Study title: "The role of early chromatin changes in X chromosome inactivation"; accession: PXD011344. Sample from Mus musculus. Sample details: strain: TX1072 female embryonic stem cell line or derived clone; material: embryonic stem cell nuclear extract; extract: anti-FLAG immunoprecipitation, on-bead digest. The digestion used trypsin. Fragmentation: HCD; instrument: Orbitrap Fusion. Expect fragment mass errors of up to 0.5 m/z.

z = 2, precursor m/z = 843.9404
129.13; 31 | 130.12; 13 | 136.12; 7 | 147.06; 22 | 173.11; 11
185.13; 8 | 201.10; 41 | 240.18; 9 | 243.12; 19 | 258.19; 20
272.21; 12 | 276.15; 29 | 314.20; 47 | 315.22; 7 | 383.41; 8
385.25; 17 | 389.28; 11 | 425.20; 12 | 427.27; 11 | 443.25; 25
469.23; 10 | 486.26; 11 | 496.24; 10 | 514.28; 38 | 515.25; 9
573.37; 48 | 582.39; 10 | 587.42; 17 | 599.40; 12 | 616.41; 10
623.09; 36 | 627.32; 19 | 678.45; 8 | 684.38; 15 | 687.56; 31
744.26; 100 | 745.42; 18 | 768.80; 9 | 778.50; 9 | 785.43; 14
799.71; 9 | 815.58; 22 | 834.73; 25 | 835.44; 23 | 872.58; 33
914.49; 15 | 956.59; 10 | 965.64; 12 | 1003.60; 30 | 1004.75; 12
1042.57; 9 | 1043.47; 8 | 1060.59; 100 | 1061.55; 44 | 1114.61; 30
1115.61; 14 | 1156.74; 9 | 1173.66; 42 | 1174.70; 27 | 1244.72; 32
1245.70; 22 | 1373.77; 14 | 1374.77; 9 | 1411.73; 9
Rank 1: AELEALGMKGNPSLEK
Reliability: almost certain
Alternative assignments: -
Mods: none
Error: +0.3 ppm
Intensity explained: 77%
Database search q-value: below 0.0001
Species: Mus musculus
Order taken from the database: A1-E2, K9-N11, P12-S13
Marked peaks:
ion	m/z
y1-H2O	129.13
y1	147.06
a2	173.11
b2	201.10
y2-H2O	258.19
y2	276.15
b3	314.20
y3	389.28
b4-H2O	425.20
b4	443.25
a5	486.26
b5-H2O	496.24
b5	514.28
b5 isotope	515.25
y5	573.37
y11^2+	587.42
a6	599.40
y12^2+	623.09
b6	627.32
b7	684.38
y13^2+ or y6	687.56
y14^2+ or y7	744.26
b8	815.58
y8	872.58
y9	1003.60
y9 isotope	1004.75
y10-H2O	1042.57
y10	1060.59
y10 isotope	1061.55
b11	1114.61
b11 isotope	1115.61
y11	1173.66
y11 isotope	1174.70
y12	1244.72
y12 isotope	1245.70
y13	1373.77
y13 isotope	1374.77
b14	1411.73